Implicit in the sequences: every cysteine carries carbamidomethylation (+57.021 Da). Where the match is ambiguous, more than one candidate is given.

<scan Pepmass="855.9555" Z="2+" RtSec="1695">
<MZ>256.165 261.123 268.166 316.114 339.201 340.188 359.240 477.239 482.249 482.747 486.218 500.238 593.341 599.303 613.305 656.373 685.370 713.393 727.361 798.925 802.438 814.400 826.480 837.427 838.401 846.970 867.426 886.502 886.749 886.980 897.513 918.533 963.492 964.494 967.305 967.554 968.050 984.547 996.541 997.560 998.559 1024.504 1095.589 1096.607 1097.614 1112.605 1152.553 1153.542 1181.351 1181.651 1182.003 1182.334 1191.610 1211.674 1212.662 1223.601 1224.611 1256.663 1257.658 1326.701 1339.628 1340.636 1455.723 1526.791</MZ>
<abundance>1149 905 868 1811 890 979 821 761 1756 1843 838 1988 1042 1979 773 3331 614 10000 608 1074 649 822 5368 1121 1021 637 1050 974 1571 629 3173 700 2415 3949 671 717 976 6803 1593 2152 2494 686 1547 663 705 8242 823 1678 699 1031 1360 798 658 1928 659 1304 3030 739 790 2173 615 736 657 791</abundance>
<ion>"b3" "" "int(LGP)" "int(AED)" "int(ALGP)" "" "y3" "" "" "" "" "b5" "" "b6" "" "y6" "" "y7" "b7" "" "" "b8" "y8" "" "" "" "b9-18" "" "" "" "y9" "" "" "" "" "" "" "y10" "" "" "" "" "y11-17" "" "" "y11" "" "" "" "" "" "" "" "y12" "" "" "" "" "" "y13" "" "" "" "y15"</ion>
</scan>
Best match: ALAEDVQSALGPAELAR
ID confidence: 99%
Next best: none close
Chemical formula: C73H123N21O26
Intensity explained: 52%
Backbone bonds with an ion: 11 of 16
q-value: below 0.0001
From protein: MJ0042 family finger-like domain/tetratricopeptide repeat protein (MXAN_1942, Q1DAZ3)
Protein's organism: Myxococcus xanthus

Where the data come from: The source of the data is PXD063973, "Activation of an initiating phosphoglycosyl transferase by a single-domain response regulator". Sample origin: Myxococcus xanthus DK 1622. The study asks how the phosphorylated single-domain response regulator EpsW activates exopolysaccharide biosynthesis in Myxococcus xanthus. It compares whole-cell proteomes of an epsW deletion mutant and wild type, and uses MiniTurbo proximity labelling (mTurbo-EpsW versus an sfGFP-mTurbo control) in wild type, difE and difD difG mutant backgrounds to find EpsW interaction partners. Sample conditions: strain: DK1622 background; material: cells. Enzyme: trypsin. Which instrument and fragmentation? Orbitrap Exploris 480 and HCD.